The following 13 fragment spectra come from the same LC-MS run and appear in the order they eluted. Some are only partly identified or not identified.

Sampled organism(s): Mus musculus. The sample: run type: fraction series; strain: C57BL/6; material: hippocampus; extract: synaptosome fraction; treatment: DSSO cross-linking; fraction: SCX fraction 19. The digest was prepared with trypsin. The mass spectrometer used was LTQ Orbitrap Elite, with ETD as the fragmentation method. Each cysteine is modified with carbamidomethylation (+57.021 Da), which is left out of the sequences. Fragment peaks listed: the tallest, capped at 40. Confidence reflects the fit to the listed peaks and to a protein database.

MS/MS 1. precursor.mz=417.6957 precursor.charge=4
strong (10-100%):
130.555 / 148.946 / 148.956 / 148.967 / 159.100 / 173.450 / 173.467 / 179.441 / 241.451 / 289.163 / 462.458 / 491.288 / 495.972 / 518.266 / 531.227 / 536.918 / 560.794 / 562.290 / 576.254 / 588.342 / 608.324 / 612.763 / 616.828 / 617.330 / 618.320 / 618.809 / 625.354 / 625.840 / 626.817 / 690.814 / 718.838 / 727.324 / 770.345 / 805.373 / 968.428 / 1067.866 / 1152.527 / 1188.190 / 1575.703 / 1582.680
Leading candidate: QSREDSDPEYRASK (confidence 0.90)
Calculated monoisotopic mass: 1666.7547 Da; Source protein: WD repeat-containing protein 7 (Wdr7, Q920I9); Position in protein: 771-784; Stretches of unproven order: Q1-S2, R3-E4, D5-E9, A12-K14
Peaks accounted for: 576.254 is z10(2+), 518.266 is c4, 690.814 is c11(2+), 289.163 is z3, 718.838 is z12(2+), 608.324 is z5, 531.227 is c9(2+), 612.763 is c10(2+)

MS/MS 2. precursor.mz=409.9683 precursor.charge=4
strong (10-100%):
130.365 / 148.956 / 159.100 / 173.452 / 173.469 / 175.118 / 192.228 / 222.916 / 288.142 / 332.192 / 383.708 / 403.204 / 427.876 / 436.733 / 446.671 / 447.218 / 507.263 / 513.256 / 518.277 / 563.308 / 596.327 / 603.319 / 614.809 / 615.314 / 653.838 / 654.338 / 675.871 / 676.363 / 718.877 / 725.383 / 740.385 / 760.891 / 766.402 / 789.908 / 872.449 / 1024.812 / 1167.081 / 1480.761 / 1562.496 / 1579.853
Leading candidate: TAAADRTPARPQPER (confidence 0.99)
Calculated monoisotopic mass: 1635.8441 Da; Source protein: H1.10 linker histone (H1f10, A0A991ENW0); Position in protein: 192-206; Stretches of unproven order: T7-A9, R10-P11, Q12-P13
Peaks accounted for: 740.385 is c14(2+), 159.100 is z1, 563.308 is c11(2+), 654.338 is z11(2+) iso1, 332.192 is c4, 653.838 is z11(2+), 383.708 is z6(2+), 513.256 is z4, 436.733 is c9(2+), 596.327 is z10(2+), 518.277 is z9(2+), 603.319 is c6, 288.142 is z2, 766.402 is z6, 507.263 is z14(3+), 175.118 is y1, 447.218 is c5, 872.449 is c9, 675.871 is c13(2+)

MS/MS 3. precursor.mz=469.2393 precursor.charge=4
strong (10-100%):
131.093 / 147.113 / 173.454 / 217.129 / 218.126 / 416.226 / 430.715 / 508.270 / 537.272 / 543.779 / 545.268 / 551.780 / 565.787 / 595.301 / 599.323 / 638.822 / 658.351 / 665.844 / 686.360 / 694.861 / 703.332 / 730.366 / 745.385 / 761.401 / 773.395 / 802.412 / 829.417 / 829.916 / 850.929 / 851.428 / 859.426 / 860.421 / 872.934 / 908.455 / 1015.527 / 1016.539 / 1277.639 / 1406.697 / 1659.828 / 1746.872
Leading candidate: QARPESSSRGGSLETPSK (confidence 0.99)
Calculated monoisotopic mass: 1872.9290 Da; Source protein: Immunoglobulin-like domain-containing receptor 2 (Ildr2, B5TVM2); Position in protein: 551-568; Stretches of unproven order: Q1-A2, R3-P4, T15-P16
Peaks accounted for: 829.916 is z16(2+), 565.787 is c11(2+), 745.385 is z7, 416.226 is z4, 872.934 is c17(2+), 730.366 is c14(2+), 860.421 is c8, 508.270 is z10(2+), 217.129 is c2, 658.351 is z6, 599.323 is c5, 703.332 is z14(2+), 551.780 is z11(2+), 638.822 is z13(2+), 665.844 is c13(2+), 773.395 is c7, 761.401 is y7, 1659.828 is z16+H, 1016.539 is z10+H, 829.417 is c16(2+), 802.412 is z8, 537.272 is c10(2+), 686.360 is c6, 545.268 is z5, 595.301 is z12(2+), 147.113 is y1, 131.093 is z1, 1015.527 is z10, 218.126 is z2, 859.426 is z9, 1277.639 is z13+H, 430.715 is c8(2+)

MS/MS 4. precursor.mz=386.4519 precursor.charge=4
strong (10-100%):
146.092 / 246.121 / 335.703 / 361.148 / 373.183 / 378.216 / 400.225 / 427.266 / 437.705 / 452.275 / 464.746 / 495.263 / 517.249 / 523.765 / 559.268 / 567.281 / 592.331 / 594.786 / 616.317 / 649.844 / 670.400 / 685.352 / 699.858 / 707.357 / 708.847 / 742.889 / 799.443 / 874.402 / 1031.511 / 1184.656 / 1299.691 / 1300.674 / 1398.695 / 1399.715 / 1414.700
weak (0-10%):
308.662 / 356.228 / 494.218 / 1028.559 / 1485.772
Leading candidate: QLPASREEVRDDK (confidence 0.99)
Calculated monoisotopic mass: 1541.7798 Da; Source protein: Liprin-alpha 1 (Ppfia1, B8QI33); Position in protein: 755-767; Stretches of unproven order: L2-P3, S5-R6
Peaks accounted for: 699.858 is z12(2+), 707.357 is c12(2+), 649.844 is c11(2+), 246.121 is z2, 146.092 is c1, 517.249 is z4, 592.331 is c10(2+), 464.746 is c8(2+), 361.148 is z3, 335.703 is c6(2+), 400.225 is c7(2+), 670.400 is c6, 799.443 is c7, 874.402 is z7, 373.183 is z6(2+), 616.317 is z5, 1399.715 is z12+H, 437.705 is z7(2+), 1031.511 is z8+H, 427.266 is c4, 559.268 is z9(2+), 594.786 is z10(2+), 356.228 is c3, 308.662 is z5(2+)

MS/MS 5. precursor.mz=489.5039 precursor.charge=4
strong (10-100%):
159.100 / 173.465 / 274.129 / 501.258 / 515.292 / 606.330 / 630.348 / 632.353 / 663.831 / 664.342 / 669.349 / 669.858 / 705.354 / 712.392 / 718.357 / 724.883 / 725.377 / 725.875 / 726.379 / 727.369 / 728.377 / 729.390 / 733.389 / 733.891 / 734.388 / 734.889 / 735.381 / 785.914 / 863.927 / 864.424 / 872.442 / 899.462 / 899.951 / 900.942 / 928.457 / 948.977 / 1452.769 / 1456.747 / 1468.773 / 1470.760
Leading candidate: VISPSEDRKQPSNNLDR (confidence 0.90)
Calculated monoisotopic mass: 1953.9868 Da; Source protein: Protein kinase C alpha type (Prkca, P20444); Position in protein: 317-333; Stretches of unproven order: V1-I2, S3-E6, R8-K9, Q10-N13, N14-L15
Peaks accounted for: 159.100 is z1, 728.377 is c13(2+), 899.462 is c16(2+), 630.348 is c6, 501.258 is z4, 663.831 is z11(2+), 515.292 is c9(2+), 864.424 is z15(2+) iso1, 606.330 is z10(2+), 863.927 is z15(2+), 274.129 is z2, 928.457 is z8+H, 718.357 is y6

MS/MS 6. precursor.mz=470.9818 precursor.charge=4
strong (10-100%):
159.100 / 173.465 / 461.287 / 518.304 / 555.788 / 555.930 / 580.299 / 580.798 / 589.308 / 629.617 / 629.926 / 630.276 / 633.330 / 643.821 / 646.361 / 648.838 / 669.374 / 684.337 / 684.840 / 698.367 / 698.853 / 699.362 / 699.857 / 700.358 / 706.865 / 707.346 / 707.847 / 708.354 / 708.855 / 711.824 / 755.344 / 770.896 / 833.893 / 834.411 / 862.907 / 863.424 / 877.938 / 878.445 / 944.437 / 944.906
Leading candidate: VTRSDGCPNSTSLPHPR (confidence 0.90)
Calculated monoisotopic mass: 1879.8959 Da; Source protein: SH2 domain-containing protein 3C (Sh2d3c, Q9QZS8); Position in protein: 366-382; Stretches of unproven order: V1-S4, D5-G6, C7-N9, S10-P16
Peaks accounted for: 633.330 is c6, 159.100 is z1, 878.445 is z8, 461.287 is c4

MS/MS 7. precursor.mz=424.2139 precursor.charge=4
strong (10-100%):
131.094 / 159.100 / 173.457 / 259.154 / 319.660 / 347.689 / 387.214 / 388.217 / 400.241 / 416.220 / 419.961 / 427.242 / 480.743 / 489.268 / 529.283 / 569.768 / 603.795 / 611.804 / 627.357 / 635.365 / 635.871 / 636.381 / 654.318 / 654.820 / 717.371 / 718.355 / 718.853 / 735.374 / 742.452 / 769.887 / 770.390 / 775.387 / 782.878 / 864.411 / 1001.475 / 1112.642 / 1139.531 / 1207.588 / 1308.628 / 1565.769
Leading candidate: ELQTM[Oxidation]VEHHLGQQK (confidence 0.99)
Calculated monoisotopic mass: 1692.8254 Da; Source protein: Protein phosphatase 1 regulatory subunit 1A (Ppp1r1a, Q9ERT9); Position in protein: 83-96; Stretches of unproven order: E1-L2, M5-V6, L10-G11
Peaks accounted for: 782.878 is c13(2+), 416.220 is z7(2+), 569.768 is c9(2+), 654.820 is c11(2+), 864.411 is c7, 1001.475 is c8, 388.217 is c3, 654.318 is z11(2+), 603.795 is z10(2+), 489.268 is c4, 480.743 is z8(2+), 718.853 is c12(2+), 387.214 is z3, 131.094 is z1, 259.154 is z2, 735.374 is c6, 347.689 is z6(2+), 1207.588 is z10+H, 1308.628 is c11, 718.355 is z12(2+)

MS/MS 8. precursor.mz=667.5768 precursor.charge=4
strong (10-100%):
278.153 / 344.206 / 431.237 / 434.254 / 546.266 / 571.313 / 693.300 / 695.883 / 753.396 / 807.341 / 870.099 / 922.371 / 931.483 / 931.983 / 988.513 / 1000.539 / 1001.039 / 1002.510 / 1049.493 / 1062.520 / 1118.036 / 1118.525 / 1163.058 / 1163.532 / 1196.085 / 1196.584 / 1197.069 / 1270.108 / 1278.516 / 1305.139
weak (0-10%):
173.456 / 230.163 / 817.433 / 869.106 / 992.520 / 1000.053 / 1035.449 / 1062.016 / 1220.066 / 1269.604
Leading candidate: LM[Oxidation]RHDPLLIPGNDQIDNM[Oxidation]DSNVK (confidence 0.99)
Calculated monoisotopic mass: 2666.2792 Da; Source protein: Calcium-activated potassium channel subunit alpha-1 (Kcnma1, Q08460); Position in protein: 731-753; Stretches of unproven order: L1-M2, D5-N12
Peaks accounted for: 931.983 is c16(2+) iso1, 807.341 is z7, 344.206 is z3, 753.396 is c13(2+), 931.483 is c16(2+), 434.254 is c3, 695.883 is c12(2+), 1196.584 is z21(2+) iso1, 1163.058 is c20(2+), 1062.520 is c18(2+) iso1, 431.237 is z4, 278.153 is c2, 1270.108 is c22(2+) iso1, 571.313 is c4, 546.266 is z5, 1049.493 is z19(2+), 1118.036 is z20(2+), 988.513 is c17(2+), 1196.085 is z21(2+), 922.371 is z8, 693.300 is z6, 1062.016 is c18(2+), 230.163 is z2, 1269.604 is c22(2+), 1220.066 is c21(2+), 817.433 is c14(2+), 1035.449 is z9

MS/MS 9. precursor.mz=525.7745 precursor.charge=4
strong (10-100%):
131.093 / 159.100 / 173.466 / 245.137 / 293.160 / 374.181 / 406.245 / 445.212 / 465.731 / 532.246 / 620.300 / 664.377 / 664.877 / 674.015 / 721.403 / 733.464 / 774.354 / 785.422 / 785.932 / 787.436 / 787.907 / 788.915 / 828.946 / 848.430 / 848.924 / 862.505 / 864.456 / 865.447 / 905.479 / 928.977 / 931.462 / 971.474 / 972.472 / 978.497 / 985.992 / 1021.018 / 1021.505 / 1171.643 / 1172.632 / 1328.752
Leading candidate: QFITILEATHRNQSAENK (confidence 0.99)
Calculated monoisotopic mass: 2099.0760 Da; Source protein: Phosphatidylserine lipase ABHD16A (Abhd16a, Q9Z1Q2); Position in protein: 126-143; Stretches of unproven order: T4-L6, A8-H10
Peaks accounted for: 928.977 is c16(2+), 445.212 is z4, 245.137 is z2, 465.731 is z8(2+), 774.354 is z7, 532.246 is z5, 828.946 is c14(2+), 985.992 is c17(2+), 785.422 is c13(2+), 406.245 is c3, 733.464 is c6, 664.877 is c11(2+) iso1, 664.377 is c11(2+), 848.924 is z15(2+) iso1, 1171.643 is c10, 620.300 is z11(2+), 374.181 is z3, 864.456 is c15(2+), 978.497 is z17(2+), 862.505 is c7, 848.430 is z15(2+), 293.160 is c2, 721.403 is c12(2+), 931.462 is z8+H, 131.093 is z1

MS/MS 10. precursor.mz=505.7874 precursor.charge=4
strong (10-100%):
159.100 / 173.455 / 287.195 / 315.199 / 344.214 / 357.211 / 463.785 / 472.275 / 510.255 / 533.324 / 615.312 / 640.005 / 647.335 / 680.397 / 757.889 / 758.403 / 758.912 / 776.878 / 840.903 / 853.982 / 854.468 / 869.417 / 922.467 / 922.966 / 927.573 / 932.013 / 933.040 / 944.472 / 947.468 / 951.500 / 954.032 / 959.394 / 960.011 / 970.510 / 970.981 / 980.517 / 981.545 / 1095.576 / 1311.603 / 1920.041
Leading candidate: VYTLSVSGDRLIVGTAGRR (confidence 0.60)
Peaks accounted for: 159.100 is z1, 463.785 is z9(2+), 1095.576 is c10, 853.982 is c17(2+), 680.397 is c6, 927.573 is z9+H, 315.199 is z2

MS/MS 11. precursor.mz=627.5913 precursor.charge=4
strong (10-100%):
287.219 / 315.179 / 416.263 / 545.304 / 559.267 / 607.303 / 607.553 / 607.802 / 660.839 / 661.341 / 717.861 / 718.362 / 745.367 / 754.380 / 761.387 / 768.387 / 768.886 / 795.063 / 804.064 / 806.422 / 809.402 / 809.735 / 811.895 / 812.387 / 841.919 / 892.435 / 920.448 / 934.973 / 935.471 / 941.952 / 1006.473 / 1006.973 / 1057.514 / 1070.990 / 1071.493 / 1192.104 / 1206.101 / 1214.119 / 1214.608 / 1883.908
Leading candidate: [Acetyl]-AQAEGAYHRPLATSRLELNLVR (confidence 0.45)
Peaks accounted for: no assignments

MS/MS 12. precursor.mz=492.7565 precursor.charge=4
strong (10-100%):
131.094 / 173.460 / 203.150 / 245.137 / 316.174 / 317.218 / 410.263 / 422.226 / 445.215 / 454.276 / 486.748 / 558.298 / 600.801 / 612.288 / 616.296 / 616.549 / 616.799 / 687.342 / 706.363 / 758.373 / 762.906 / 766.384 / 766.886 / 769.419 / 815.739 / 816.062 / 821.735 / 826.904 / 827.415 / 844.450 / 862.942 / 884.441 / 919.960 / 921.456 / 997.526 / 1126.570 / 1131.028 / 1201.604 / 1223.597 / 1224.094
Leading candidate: LSVHSVEDLERELEANK (confidence 0.99)
Calculated monoisotopic mass: 1966.9960 Da; Source protein: Golgi-associated PDZ and coiled-coil motif-containing protein (Gopc, Q8BH60); Position in protein: 151-167; Stretches of unproven order: L1-V3, S5-E7
Peaks accounted for: 827.415 is c14(2+), 600.801 is z10(2+), 422.226 is z7(2+), 769.419 is c7, 919.960 is c16(2+), 316.174 is z3, 1126.570 is c10, 758.373 is z13(2+), 454.276 is c4, 762.906 is c13(2+), 706.363 is c12(2+), 687.342 is z6, 317.218 is c3, 1201.604 is z10+H, 445.215 is z4, 486.748 is z8(2+), 826.904 is z14(2+), 558.298 is z5, 884.441 is c8, 131.094 is z1, 862.942 is c15(2+), 245.137 is z2, 997.526 is c9, 844.450 is z7+H

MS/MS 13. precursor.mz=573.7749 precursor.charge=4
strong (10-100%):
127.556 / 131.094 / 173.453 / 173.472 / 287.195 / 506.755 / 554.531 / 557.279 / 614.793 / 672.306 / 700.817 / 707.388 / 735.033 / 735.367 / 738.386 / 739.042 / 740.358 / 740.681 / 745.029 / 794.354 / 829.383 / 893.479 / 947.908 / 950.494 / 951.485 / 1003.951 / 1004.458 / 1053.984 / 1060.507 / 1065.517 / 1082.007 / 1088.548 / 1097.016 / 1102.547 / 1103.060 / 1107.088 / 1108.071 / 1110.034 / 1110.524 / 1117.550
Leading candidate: GLVIFCWGDDTNDPENRRK (confidence 0.99)
Calculated monoisotopic mass: 2291.0753 Da; Source protein: Glycerophosphocholine phosphodiesterase GPCPD1 (Gpcpd1, Q8C0L9); Position in protein: 582-600; Stretches of unproven order: L2-C6, N12-R17
Peaks accounted for: 1004.458 is c17(2+) iso1, 287.195 is z2, 1082.007 is c18(2+), 672.306 is z11(2+), 1003.951 is c17(2+), 700.817 is z12(2+), 950.494 is c8, 740.358 is z18(3+), 614.793 is z10(2+), 893.479 is c7, 1110.034 is z18(2+), 131.094 is z1, 707.388 is c6, 1065.517 is c9, 506.755 is z8(2+), 557.279 is z9(2+)